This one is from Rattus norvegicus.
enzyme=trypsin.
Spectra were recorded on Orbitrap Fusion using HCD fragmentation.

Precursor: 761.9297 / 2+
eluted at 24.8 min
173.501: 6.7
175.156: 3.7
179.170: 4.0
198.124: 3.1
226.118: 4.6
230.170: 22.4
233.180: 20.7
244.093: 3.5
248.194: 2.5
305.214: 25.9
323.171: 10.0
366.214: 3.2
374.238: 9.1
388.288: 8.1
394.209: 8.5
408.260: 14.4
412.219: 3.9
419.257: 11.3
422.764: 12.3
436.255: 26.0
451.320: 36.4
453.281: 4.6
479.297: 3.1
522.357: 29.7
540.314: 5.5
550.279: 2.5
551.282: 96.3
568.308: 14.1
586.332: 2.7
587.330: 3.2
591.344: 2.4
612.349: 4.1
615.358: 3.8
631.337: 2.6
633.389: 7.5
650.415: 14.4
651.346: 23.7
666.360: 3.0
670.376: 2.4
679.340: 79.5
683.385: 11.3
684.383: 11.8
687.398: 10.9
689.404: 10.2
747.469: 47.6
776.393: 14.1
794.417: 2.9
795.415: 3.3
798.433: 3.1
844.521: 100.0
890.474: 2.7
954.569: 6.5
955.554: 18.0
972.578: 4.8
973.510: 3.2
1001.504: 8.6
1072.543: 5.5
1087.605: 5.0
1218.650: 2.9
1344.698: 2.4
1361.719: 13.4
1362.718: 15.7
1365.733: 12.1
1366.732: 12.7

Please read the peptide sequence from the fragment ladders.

A neutral mass of 1521.845 Da follows from the precursor at m/z 761.9297 with charge 2+.

y series, read from the C-terminus, beginning at water plus a proton (19.018):
y1 451.320: +432.302 = K(+304.21)
y2 522.357: +71.037 = A
y3 650.415: +128.058 = Q
y4 747.469: +97.054 = P
y5 844.521: +97.052 = P
y6 972.578: +128.057 = Q
y7 1087.605: +115.027 = D
Last y ion to whole peptide (MH+): 435.25 = M with the terminal +304.21

b ladder as read from the N-terminus, with a proton (1.007) as the base:
b1 436.255: +435.248 = M with the terminal +304.21
b2 551.282: +115.027 = D
b3 679.340: +128.058 = Q
b4 776.393: +97.053 = P
b6 1001.504: +225.111 = perhaps P + Q (order unknown)
b7 1072.543: +71.039 = A
From the final b ion to the whole peptide (MH+ minus water): 432.30 = K(+304.21)

Matched to (tmtpro)-MDQPPQAK(tmtpro), 1521.847 Da calc.

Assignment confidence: very strong, 99%
Peak assignments: y1 +K(tmtpro) 451.320, y2 +A 522.357, y3 +Q 650.415, y4 +P 747.469, y4 2+ 374.238, y5 +P 844.521, y5 2+ 422.764, y6 +Q 972.578, y7 +D 1087.605, b1 +(tmtpro)-M 436.255, b2 +D 551.282, b3 +Q 679.340, b4 +P 776.393, b6 +PQ 1001.504, b7 +A 1072.543, y3-NH3 633.389, y6-NH3 955.554, a1 408.260, a3 651.346, a6 973.510, int QP-CO 198.124, int QP 226.118, int DQ 244.093, int QPP 323.171, int PPQA 394.209, whole tag 305.214